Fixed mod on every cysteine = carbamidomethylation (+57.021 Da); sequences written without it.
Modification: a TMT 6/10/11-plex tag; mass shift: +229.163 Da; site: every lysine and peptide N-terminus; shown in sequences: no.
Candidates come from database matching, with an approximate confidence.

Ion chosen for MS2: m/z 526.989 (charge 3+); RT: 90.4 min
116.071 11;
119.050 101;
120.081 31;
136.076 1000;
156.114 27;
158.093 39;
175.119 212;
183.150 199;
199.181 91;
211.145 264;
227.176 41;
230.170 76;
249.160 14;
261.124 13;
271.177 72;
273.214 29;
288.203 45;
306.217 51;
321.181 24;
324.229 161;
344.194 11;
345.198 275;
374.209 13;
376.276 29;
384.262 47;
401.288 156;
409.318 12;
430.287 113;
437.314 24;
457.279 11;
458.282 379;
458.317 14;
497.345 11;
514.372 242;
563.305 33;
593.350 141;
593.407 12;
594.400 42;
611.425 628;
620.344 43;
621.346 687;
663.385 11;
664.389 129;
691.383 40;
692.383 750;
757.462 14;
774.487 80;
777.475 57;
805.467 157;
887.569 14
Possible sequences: {"DLYALYPLLIR": "confident, 99%"}
Mods: only the fixed ones
Chemical formula: C74[13C]4H124N15[15N]O18
Explained intensity: 93%
Bond coverage: 10 of 10
Taxon: Mus musculus
Precursor neutral mass: 1577.945 Da
Order not shown by the fragments: none
Fragment matches: 136.08 -> imm Y, 158.09 -> y1-NH3, 175.12 -> y1, 183.15 -> internal PL-CO, 199.18 -> internal LL-CO, 211.15 -> internal PL, 227.18 -> internal LL, 230.17 -> cleaved tag, 261.12 -> internal YP, 271.18 -> y2-NH3, 288.20 -> y2, 306.22 -> y5++, 324.23 -> internal PLL, 345.20 -> b1, 374.21 -> internal LYP, 384.26 -> y3-NH3, 401.29 -> y3, 430.29 -> a2, 437.31 -> internal PLLI, 458.28 -> b2, 497.35 -> y4-NH3, 514.37 -> y4, 593.35 -> a3, 594.40 -> y5-NH3, 611.43 -> y5, 621.35 -> b3, 664.39 -> a4, 692.38 -> b4, 757.46 -> y6-NH3, 774.49 -> y6, 777.48 -> a5, 805.47 -> b5, 887.57 -> y7

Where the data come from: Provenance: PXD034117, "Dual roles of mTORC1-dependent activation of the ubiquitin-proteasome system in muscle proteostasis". Derived from Mus musculus. Recorded for this sample: material: skeletal muscle. Proteolysis was carried out with trypsin. Note that the instrument was Q Exactive HF.